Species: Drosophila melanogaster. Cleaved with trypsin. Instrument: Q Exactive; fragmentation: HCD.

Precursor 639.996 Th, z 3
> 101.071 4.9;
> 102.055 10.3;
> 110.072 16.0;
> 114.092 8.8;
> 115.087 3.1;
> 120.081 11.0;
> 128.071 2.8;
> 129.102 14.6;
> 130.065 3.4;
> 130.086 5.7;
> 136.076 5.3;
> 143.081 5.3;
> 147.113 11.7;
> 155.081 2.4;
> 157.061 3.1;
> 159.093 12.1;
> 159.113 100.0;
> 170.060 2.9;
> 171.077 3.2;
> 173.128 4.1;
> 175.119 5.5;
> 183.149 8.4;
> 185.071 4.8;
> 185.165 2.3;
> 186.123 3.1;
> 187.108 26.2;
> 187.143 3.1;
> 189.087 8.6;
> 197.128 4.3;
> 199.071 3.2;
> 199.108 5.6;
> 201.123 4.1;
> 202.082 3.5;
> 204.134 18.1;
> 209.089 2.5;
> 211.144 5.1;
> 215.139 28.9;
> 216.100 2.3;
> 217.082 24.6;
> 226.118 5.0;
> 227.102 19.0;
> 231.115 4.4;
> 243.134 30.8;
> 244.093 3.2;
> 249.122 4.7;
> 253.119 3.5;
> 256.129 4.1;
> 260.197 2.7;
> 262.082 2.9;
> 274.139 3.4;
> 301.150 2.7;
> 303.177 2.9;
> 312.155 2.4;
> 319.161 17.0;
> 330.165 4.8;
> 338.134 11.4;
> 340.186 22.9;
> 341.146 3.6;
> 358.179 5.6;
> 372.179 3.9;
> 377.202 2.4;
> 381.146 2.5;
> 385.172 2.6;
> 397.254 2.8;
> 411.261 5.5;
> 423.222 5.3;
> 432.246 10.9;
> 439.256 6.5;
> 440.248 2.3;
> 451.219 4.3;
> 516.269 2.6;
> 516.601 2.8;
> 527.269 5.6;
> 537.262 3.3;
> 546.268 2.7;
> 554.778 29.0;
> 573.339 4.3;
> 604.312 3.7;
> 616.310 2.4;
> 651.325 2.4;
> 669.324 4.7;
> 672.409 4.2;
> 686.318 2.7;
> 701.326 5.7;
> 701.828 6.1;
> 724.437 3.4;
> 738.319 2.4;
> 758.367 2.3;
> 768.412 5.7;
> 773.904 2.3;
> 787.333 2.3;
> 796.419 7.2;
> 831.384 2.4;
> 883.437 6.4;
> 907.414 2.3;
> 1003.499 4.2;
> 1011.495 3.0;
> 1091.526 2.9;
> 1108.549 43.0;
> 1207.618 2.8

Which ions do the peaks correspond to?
[(101.07, "immonium Q"), (102.06, "immonium E"), (110.07, "immonium H"), (175.12, "y1"), (215.14, "a2"), (243.13, "b2"), (303.18, "y2"), (340.19, "int(PEL)"), (341.15, "int(PQD)"), (372.18, "b3"), (439.26, "int(PELV)"), (451.22, "b4-H2O"), (516.27, "y13 3+"), (516.60, "y13 3+ iso1"), (527.27, "y4"), (546.27, "y9-NH3 2+"), (554.78, "y9 2+"), (604.31, "y10 2+"), (669.32, "int(PQDQLS)"), (768.41, "y6"), (773.90, "y13 2+"), (883.44, "y7"), (1011.50, "y8"), (1091.53, "y9-NH3"), (1108.55, "y9"), (1207.62, "y10")]

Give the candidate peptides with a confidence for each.
LEEPELVPQDQLSHQR (prob. 99%)